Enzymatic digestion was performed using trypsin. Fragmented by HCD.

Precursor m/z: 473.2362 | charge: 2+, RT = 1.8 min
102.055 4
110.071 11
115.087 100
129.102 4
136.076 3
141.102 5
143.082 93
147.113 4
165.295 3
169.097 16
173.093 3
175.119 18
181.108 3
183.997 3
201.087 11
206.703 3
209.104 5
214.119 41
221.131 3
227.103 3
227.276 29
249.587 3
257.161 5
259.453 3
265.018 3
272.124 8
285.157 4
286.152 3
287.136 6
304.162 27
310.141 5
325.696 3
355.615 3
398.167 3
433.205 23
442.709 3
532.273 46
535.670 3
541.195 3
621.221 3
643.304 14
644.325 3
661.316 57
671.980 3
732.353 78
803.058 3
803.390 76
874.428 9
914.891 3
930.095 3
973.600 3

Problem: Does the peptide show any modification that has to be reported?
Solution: Modifications to report: none.

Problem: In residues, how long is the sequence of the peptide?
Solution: It has 9 residues.

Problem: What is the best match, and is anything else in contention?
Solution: AAAAEVEER
Reliability: 0.99

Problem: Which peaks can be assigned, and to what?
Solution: a2 = 115.087, b2 = 143.082, y6 = 732.353, y7 = 803.390, y5 = 661.316, y4 = 532.273, b3 = 214.119, y2 = 304.162, y3 = 433.205, y1 = 175.119, y5-H2O = 643.304, AE internal = 201.087, y8 = 874.428, AAE internal = 272.124, y2-NH3 = 287.136, a4 = 257.161, b4 = 285.157, immonium E = 102.055, AE-CO internal = 173.093, y2-H2O = 286.152